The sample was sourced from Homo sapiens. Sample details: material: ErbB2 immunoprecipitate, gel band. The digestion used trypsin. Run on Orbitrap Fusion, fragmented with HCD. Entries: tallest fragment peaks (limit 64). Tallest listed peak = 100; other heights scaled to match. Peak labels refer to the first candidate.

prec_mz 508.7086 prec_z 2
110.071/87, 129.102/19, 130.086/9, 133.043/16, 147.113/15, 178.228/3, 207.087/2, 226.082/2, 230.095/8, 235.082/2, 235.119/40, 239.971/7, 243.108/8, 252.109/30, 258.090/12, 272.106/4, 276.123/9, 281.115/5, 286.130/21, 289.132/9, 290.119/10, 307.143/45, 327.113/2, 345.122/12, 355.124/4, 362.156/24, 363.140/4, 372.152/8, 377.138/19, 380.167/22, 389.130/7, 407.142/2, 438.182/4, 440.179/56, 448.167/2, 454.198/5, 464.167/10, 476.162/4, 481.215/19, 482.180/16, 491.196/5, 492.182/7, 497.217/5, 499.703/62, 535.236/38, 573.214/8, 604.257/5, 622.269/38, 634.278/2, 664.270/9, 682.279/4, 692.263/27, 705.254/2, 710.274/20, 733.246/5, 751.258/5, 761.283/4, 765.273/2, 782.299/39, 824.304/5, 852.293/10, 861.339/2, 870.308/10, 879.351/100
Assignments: 147.113 is y1; 307.143 is y2; 438.182 is y3; 535.236 is y4; 622.269 is y5; 782.299 is y6; 879.351 is y7; 440.179 is y7(2+); 235.119 is b2; 482.180 is b4; 290.119 is b5(2+); 710.274 is b6; 870.308 is b7; 129.102 is y1-18; 130.086 is y1-17; 289.132 is y2-18; 604.257 is y5-18; 765.273 is y6-17; 861.339 is y7-18; 377.138 is b3-18; 464.167 is b4-18; 281.115 is b5-18(2+); 692.263 is b6-18; 852.293 is b7-18; 682.279 is a6; 499.703 is precursor-18(2+); 230.095 is internal-PC[+57.0215]-28; 258.090 is internal-PC[+57.0215]; 327.113 is internal-PC[+57.0215]S-18; 345.122 is internal-PC[+57.0215]S; 389.130 is internal-PMC[+57.0215]; 476.162 is internal-C[+57.0215]SPM; 573.214 is internal-PC[+57.0215]SPM; 733.246 is internal-PC[+57.0215]SPMC[+57.0215]; 110.071 is immonium H; 133.043 is immonium C(cam)
Peptide candidates: {"HPC[+57.0215]SPMC[+57.0215]K": "confident, 99%"}
Chemical formula: C40H65N13O12S3
Calculated monoisotopic mass: 1015.4038 Da
Mass error: -1.1 ppm
Bonds covered: 7 of 7
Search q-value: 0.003
Organism: Homo sapiens
Neutral mass: 1015.403 Da
Order taken from the database: none